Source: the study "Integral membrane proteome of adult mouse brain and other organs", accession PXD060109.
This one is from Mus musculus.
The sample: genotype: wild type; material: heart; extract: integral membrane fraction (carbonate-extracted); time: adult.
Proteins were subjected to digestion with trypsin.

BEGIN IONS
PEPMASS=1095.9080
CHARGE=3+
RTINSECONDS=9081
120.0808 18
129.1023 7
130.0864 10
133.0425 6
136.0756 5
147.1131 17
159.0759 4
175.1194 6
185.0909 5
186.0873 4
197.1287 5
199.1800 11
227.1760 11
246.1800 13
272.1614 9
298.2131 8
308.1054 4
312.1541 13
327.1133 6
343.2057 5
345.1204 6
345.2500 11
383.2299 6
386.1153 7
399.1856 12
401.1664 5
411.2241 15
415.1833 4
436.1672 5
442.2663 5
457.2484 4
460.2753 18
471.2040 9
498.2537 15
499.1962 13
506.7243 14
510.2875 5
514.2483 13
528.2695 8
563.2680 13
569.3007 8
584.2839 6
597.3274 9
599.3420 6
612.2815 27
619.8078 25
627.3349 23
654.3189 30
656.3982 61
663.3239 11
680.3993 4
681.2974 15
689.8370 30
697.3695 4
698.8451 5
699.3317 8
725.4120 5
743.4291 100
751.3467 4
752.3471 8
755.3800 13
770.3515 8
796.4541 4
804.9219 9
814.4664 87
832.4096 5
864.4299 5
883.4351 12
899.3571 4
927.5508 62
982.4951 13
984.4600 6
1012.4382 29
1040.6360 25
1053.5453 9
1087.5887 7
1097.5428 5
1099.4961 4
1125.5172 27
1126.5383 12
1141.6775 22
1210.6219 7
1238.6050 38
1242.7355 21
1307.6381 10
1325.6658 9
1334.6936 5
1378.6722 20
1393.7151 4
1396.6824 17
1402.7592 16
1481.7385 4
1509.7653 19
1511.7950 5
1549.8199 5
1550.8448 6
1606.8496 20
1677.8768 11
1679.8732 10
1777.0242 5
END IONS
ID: ILADDVPC(triox)HLLSALVAGFC(cam)TTLLASPVDVVK
Conf.: high, 85%
Could also be: anything else [very low, 15%]
Molecular formula: C146H241N35O46S2
Theoretical neutral mass: 3284.7036 Da
Precursor mass error: -0.4 ppm
Source protein: Mitochondrial brown fat uncoupling protein 1 (Ucp1, P12242)
Neutral mass: 3284.702 Da
Order not fixed by the main ion series: P7-H9, P26-V27
Interpreted peaks:
- 120.0808: immonium F
- 129.1023: y1-H2O
- 130.0864: y1-NH3
- 133.0425: immonium C(cam)
- 147.1131: y1
- 159.0759: internal-SA
- 185.0909: internal-SP
- 197.1287: internal-VP
- 199.1800: a2
- 227.1760: b2
- 246.1800: y2
- 272.1614: internal-LSA
- 298.2131: b3
- 308.1054: internal-FC(cam)
- 312.1541: internal-DVP
- 345.2500: y3
- 386.1153: internal-PC(triox)H
- 399.1856: internal-SPVD
- 401.1664: internal-ADDV
- 411.2241: internal-PVDV
- 415.1833: internal-LADD
- 436.1672: internal-AGFC(cam)
- 442.2663: y4-H2O
- 460.2753: y4
- 499.1962: internal-PC(triox)HL
- 506.7243: b9 2+
- 528.2695: b5
- 563.2680: b10 2+
- 599.3420: a6
- 612.2815: internal-PC(triox)HLL
- 619.8078: b11 2+
- 627.3349: b6
- 654.3189: b12-H2O 2+
- 656.3982: y6
- 663.3239: b12 2+
- 689.8370: b13-H2O 2+
- 698.8451: b13 2+
- 725.4120: y7-H2O
- 743.4291: y7
- 755.3800: b14 2+
- 796.4541: y8-H2O
- 804.9219: b15 2+
- 814.4664: y8
- 927.5508: y9
- 1012.4382: b9
- 1040.6360: y10
- 1125.5172: b10
- 1141.6775: y11
- 1210.6219: a11
- 1238.6050: b11
- 1242.7355: y12
- 1307.6381: b12-H2O
- 1378.6722: b13-H2O
- 1396.6824: b13
- 1402.7592: y13
- 1509.7653: b14
- 1549.8199: y14
- 1606.8496: y15
- 1677.8768: y16
- 1679.8732: b16